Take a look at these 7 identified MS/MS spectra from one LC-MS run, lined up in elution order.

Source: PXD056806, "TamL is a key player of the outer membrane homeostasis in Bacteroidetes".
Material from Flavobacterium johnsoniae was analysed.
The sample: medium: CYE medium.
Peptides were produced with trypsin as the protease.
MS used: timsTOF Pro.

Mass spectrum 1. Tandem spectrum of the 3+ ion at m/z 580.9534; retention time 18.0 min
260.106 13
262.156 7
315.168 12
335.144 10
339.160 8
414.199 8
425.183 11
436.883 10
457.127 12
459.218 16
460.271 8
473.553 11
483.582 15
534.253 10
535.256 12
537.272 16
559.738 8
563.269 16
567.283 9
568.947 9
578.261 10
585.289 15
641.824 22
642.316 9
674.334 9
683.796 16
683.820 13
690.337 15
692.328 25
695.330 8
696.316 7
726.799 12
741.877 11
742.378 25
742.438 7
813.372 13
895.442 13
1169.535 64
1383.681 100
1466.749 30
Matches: {"GSNVTITGNYKDTENK": "90%"}
Assigned peaks: 315.168 -> int NVT, 459.218 -> b5, 641.824 -> y11^2, 683.820 -> y12-NH3^2, 692.328 -> y12^2, 741.877 -> y13^2, 1169.535 -> y10, 1383.681 -> y12

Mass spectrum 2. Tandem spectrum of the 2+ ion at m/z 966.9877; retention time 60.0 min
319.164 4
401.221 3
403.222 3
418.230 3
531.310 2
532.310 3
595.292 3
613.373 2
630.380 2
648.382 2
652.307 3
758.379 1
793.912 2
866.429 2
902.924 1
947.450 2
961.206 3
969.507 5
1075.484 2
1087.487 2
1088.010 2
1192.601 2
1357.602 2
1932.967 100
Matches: {"MYNRHEMLDIVIVDGK": "90%"}
Assigned peaks: 319.164 -> y3, 418.230 -> y4, 531.310 -> y5, 630.380 -> y6, 652.307 -> b10^2, 758.379 -> b12^2, 1075.484 -> b8, 1932.967 -> precursor

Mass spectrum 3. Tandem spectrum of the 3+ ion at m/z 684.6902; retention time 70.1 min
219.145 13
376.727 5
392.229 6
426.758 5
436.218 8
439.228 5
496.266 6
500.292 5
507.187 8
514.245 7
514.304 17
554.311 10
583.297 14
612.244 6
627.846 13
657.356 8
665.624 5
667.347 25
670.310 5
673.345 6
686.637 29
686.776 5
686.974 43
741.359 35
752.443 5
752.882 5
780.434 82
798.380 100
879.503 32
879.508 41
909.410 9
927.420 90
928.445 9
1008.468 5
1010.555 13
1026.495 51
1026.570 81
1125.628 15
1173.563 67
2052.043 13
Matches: {"KQQAGPGLVFVEGGTFTMGK": "90%"}
Assigned peaks: 436.218 -> y4, 439.228 -> b4-NH3, 514.304 -> int PGLVF, 554.311 -> b11-H2O^2, 583.297 -> y5, 627.846 -> b12^2, 667.347 -> b7, 741.359 -> y7, 752.443 -> a8, 780.434 -> b8, 798.380 -> y8, 879.503 -> b9, 909.410 -> y9-H2O, 927.420 -> y9, 1008.468 -> y10-H2O, 1026.495 -> y10, 1026.570 -> b10, 1125.628 -> b11, 1173.563 -> y11, 2052.043 -> precursor

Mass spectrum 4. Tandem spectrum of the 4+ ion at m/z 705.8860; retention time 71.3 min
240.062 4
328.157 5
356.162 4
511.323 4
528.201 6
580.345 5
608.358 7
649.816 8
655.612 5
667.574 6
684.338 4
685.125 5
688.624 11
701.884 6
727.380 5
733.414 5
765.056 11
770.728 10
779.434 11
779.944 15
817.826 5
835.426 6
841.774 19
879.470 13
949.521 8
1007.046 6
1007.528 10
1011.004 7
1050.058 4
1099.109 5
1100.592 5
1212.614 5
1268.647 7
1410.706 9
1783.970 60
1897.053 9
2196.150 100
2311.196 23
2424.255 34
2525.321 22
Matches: {"ALIVNNPSDLPEPSKLDRVEEPFIK": "90%"}
Assigned peaks: 511.323 -> b5, 770.728 -> y20^3, 779.434 -> y13^2, 841.774 -> y22^3, 879.470 -> y23^3, 1050.058 -> y18^2, 1212.614 -> y21^2, 1783.970 -> y15, 1897.053 -> y16, 2196.150 -> y19, 2424.255 -> y21

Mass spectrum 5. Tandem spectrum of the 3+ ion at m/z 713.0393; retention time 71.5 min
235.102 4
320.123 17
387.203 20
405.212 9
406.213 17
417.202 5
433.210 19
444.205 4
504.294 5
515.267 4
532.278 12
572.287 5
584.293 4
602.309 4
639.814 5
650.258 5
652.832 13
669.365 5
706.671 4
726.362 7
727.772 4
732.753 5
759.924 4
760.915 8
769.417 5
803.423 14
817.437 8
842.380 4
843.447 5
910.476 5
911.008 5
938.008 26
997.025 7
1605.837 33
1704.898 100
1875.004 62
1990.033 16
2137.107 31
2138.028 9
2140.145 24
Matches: {"FDGIVSTITSNGKEIIEEGK": "90%"}
Assigned peaks: 320.123 -> b3, 405.212 -> a4, 433.210 -> b4, 444.205 -> y4-H2O, 532.278 -> b5, 602.309 -> y11^2, 652.832 -> y12^2, 803.423 -> y15^2, 817.437 -> y7, 938.008 -> y18^2, 1605.837 -> y15, 1704.898 -> y16, 1875.004 -> y18, 1990.033 -> y19, 2137.107 -> precursor

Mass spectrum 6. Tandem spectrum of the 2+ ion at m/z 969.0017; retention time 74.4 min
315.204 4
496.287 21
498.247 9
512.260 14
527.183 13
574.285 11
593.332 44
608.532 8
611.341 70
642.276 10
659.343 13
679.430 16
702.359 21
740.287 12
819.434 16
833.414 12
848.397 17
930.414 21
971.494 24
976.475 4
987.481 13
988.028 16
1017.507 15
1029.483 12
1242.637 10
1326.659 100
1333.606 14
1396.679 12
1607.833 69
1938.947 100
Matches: {"EVTPAIPEIYEVNSTFK": "90%"}
Assigned peaks: 593.332 -> b6-H2O, 611.341 -> b6, 987.481 -> y8, 1242.637 -> b11, 1326.659 -> y11, 1607.833 -> y14

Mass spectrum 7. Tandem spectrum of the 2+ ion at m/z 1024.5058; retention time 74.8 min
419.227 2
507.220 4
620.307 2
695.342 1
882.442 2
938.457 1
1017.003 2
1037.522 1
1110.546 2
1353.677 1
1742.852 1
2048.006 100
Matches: {"AYALFEKDVEYVIMDNK": "90%"}
Assigned peaks: 419.227 -> b4, 507.220 -> y4, 620.307 -> y5, 695.342 -> b6, 882.442 -> y7, 938.457 -> b8, 1037.522 -> b9, 1110.546 -> y9, 1353.677 -> y11, 1742.852 -> y14, 2048.006 -> precursor